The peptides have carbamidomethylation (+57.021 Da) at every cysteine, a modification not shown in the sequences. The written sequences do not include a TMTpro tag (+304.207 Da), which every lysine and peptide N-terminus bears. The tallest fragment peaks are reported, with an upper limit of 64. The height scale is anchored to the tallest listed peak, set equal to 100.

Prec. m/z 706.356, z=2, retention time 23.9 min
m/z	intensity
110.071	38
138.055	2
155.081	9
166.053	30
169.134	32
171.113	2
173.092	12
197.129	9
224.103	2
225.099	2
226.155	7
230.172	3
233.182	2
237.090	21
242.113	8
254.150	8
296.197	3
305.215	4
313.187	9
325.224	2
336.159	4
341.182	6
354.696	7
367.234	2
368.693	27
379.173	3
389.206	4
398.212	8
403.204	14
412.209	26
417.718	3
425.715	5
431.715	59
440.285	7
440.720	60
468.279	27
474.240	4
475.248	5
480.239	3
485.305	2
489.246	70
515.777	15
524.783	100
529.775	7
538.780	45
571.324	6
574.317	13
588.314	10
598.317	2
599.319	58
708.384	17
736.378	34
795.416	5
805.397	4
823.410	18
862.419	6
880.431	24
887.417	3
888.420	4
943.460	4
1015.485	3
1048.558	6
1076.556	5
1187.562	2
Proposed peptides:
  YMHSGPVVAM(ox)	confident
Modified residues: oxidation on M10
Measured neutral mass: 1410.697 Da
Residues the ladder does not order: none
Peak annotations: y1 at 166.05; y2 at 237.09; y3 at 336.16; b1 at 468.28; b2 at 599.32; b3 at 736.38; b4 at 823.41; b5 at 880.43; b5 2+ at 440.72; b6 2+ at 489.25; b7 at 1076.56; b7 2+ at 538.78; b8 2+ at 588.31; y2-CH4SO at 173.09; b4-H2O at 805.40; b5-H2O at 862.42; b5-H2O 2+ at 431.72; b6-H2O 2+ at 480.24; b7-H2O 2+ at 529.78; a1 at 440.29; a2 at 571.32; a3 at 708.38; a4 at 795.42; a7 at 1048.56; internal-GP at 155.08; internal-PV-CO at 169.13; internal-VA at 171.11; internal-PV at 197.13; internal-SGP-H2O at 224.10; internal-HS at 225.10; internal-SGP at 242.11; internal-GPV at 254.15; internal-PVV at 296.20; internal-SGPV at 341.18; internal-PVVA at 367.23; internal-HSGP at 379.17; imm(H) at 110.07; whole tag at 305.22

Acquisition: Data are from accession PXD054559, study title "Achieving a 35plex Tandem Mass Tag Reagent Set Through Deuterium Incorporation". The specimen is from Homo sapiens. Experimental condition: material: cells. Proteins were digested with trypsin. The fragments were produced by HCD.